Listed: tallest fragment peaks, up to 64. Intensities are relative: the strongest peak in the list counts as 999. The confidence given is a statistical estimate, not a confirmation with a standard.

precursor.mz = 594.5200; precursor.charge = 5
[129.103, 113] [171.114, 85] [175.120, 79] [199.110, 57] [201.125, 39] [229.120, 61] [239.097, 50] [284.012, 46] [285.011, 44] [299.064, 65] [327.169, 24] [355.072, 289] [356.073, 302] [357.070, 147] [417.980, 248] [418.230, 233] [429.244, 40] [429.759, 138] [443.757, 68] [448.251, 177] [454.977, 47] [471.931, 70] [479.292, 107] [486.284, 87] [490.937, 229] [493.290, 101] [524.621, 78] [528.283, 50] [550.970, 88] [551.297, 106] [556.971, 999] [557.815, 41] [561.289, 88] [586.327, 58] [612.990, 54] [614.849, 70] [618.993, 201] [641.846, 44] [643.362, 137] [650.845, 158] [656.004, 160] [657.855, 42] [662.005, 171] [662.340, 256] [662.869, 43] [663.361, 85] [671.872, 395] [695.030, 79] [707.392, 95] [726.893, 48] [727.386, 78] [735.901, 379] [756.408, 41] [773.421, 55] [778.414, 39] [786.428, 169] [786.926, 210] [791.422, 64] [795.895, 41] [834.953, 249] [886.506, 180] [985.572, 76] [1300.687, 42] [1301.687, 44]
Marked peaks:
y1 +R 175.120
y9++ 486.284
y12++ +GSL 614.849
y13++ +G 643.362
y13+++ 429.244
y14++ +G 671.872
y14+++ 448.251
y15++ +A 707.392
y15+++ 471.931
y16++ +G 735.901
y16+++ 490.937
y17++ +T 786.428
y17+++ 524.621
y18++ +P 834.953
y18+++ 556.971
y20+++ +GE 618.993
y21+++ +E 662.005
y22+++ +V 695.030
b8 773.421
b9 +L 886.506
b9++ 443.757
b10 +V 985.572
b10++ 493.290
b11++ +E 557.815
b12++ +G 586.327
b13 +E 1300.687
b13++ 650.845
b16++ +PTG 778.414
y14-H2O++ 662.869
y14-NH3++ 663.361
y16-H2O++ 726.893
y16-NH3++ 727.386
b13-H2O++ 641.846
GL internal 171.114
PT internal 199.110
SL internal 201.125
VE internal 229.120
PTGA internal 327.169
y21+++ 13C 662.340
y17++ 13C 786.926
b13 13C 1301.687
Best candidate: AKSKETAGLVEGEPTGAGGGSLSASRAPARR - probable, 90%
PTMs: none; Chemical formula: C122H210N42O44; Error: +5.0 ppm; Cleavages seen: 14 of 30; Order taken from the database: A1-G8, G20-L22, S23-R30

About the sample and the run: The biological source of the sample is Homo sapiens. Digestion of the proteins employed trypsin. The experiment used HCD for fragmentation.